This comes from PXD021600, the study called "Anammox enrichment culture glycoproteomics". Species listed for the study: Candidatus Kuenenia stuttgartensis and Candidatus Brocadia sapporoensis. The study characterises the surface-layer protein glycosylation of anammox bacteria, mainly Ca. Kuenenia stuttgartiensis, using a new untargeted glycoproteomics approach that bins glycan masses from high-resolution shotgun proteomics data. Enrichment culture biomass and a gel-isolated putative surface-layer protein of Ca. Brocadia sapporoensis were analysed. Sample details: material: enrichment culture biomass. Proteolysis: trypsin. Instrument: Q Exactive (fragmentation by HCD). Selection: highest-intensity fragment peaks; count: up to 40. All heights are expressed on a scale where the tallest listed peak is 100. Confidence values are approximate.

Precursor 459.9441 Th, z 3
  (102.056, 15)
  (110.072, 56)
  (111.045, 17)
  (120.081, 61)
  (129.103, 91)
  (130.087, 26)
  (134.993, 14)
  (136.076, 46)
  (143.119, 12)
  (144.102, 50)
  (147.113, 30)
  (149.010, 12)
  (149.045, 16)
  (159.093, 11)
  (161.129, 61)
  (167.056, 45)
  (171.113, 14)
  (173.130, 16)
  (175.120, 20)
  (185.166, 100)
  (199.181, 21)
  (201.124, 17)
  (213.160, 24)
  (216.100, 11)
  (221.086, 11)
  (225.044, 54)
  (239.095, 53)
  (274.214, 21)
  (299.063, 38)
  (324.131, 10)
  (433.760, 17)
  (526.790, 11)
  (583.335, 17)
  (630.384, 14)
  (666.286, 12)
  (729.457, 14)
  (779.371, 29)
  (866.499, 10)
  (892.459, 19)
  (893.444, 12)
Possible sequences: unassigned